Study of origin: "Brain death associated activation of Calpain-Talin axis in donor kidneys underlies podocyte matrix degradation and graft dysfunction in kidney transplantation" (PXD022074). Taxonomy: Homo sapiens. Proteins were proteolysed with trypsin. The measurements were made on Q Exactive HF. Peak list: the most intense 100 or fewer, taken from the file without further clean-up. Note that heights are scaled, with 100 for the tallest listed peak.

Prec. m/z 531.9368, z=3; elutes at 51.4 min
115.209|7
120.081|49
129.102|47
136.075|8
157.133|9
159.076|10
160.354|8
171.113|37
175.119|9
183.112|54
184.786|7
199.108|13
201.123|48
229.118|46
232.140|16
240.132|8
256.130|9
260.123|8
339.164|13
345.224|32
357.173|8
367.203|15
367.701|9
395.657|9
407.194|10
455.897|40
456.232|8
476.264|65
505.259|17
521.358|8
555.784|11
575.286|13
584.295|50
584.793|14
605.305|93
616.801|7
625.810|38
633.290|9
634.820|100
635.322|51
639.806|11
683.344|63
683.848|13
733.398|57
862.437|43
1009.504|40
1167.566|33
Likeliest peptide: LDPTGTFEKEMIGR (99%)
Precursor mass error: +1.1 ppm
Share of listed intensity explained: 84%
Bond coverage: 12 of 13
Species: Homo sapiens
Neutral mass: 1592.789 Da
Peak annotations: immonium F (120.081), int TG (159.076), int IG (171.113), y1 (175.119), int PT (199.108), a2 (201.123), b2 (229.118), y2 (232.140), int PTG (256.130), int TGT (260.123), y3 (345.224), int PTGT (357.173), y6²⁺ (367.203), int TGTF (407.194), y12³⁺ (455.897), y12³⁺ iso1 (456.232), y4 (476.264), y8²⁺ (505.259), y9²⁺ (555.784), y10-H2O²⁺ (575.286), y10²⁺ (584.295), y10²⁺ iso1 (584.793), y5 (605.305), y11-H2O²⁺ (625.810), int PTGTFE (633.290), y11²⁺ (634.820), y11²⁺ iso1 (635.322), y12²⁺ (683.344), y12²⁺ iso1 (683.848), y6 (733.398), y7 (862.437), y8 (1009.504), y10 (1167.566)